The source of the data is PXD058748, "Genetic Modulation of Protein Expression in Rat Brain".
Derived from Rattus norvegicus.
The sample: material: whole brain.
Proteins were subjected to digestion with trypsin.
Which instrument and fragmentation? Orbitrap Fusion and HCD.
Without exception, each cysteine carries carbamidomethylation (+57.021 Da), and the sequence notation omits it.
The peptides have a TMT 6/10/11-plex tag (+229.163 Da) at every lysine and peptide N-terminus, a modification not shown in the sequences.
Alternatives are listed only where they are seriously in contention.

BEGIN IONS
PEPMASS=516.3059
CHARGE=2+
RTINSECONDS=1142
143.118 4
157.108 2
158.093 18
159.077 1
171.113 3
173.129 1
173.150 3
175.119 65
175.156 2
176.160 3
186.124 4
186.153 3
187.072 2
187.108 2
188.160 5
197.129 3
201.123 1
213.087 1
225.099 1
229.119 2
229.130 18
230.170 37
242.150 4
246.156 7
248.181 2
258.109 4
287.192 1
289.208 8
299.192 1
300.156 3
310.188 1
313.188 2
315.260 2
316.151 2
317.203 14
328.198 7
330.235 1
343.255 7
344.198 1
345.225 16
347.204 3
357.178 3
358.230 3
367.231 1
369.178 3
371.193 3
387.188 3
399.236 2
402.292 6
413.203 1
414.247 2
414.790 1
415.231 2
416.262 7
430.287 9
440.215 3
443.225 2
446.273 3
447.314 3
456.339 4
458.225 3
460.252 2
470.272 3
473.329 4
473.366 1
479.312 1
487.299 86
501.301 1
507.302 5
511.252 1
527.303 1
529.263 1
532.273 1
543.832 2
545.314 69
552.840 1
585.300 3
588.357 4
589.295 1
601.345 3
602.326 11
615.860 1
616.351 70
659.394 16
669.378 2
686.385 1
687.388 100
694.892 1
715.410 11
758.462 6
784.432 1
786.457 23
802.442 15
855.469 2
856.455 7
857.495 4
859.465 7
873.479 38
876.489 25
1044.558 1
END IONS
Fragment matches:
  175.119 y1 +R
  246.156 y2 +A
  345.225 y3 +V
  416.262 y4 +A
  487.299 y5 +A
  602.326 y6 +D
  715.410 y7 +L
  317.203 b1 +S
  430.287 b2 +L
  545.314 b3 +D
  616.351 b4 +A
  687.388 b5 +A
  786.457 b6 +V
  857.495 b7 +A
  157.108 y1-18
  158.093 y1-17
  229.130 y2-17
  328.198 y3-17
  399.236 y4-17
  470.272 y5-17
  585.300 y6-17
  527.303 b3-18
  669.378 b5-18
  289.208 a1
  402.292 a2
  588.357 a4
  659.394 a5
  758.462 a6
  507.302 parent-18^2
  143.118 int(AV-28)
  159.077 int(DA-28)
  171.113 int(AV)
  187.072 int(DA)
  201.123 int(LD-28)
  229.119 int(LD)
  242.150 int(AAV)
  258.109 int(DAA)
  300.156 int(LDA)
  313.188 int(AAVA)
  357.178 int(DAAV)
  371.193 int(LDAA)
  230.170 intact tag
Rank 1: SLDAAVAR
Estimated probability: 0.99
Modified residues: only the fixed ones
Calculated mass: 1030.5974 Da
Share of listed intensity explained: 76%
Cleavages seen: 7 of 7
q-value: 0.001
Residues the ladder does not order: none